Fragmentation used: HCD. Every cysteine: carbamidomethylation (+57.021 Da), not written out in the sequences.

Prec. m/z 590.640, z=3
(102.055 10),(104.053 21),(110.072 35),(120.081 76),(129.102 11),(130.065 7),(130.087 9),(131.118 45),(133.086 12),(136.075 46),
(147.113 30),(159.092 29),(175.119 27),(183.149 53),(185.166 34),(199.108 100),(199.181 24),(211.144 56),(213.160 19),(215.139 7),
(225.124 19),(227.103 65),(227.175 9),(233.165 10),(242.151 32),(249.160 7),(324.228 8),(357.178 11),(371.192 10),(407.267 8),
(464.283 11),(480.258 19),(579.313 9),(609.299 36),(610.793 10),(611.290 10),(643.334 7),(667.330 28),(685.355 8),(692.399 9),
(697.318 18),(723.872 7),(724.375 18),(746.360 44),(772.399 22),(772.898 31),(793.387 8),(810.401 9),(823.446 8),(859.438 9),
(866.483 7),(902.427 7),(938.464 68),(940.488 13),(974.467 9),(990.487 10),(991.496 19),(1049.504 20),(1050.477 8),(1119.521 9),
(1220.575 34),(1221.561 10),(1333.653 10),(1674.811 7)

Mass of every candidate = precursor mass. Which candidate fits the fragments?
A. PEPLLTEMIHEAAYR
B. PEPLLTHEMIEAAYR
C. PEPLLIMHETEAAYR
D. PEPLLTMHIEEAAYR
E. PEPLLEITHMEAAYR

PEPLLTEMIHEAAYR (A). Matched b and y ions: 14 for A, 11 for B, 10 for C, 11 for D and 10 for E.

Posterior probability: 90%
Labelled peaks: Imm-E 102.055, Imm-M 104.053, Imm-H 110.072, Imm-Y 136.075, y1 175.119, a2 199.108, b2 227.103, internal-PLL 324.228, y4 480.258, y5 609.299, y10²⁺ 610.793, y10²⁺ M+1 611.290, y11²⁺ 667.330, internal-PLLTEM 685.355, y12²⁺ 723.872, y6 746.360, y13²⁺ 772.399, y13²⁺ M+1 772.898, y7 859.438, y8 990.487, y9 1119.521, y10 1220.575, y11 1333.653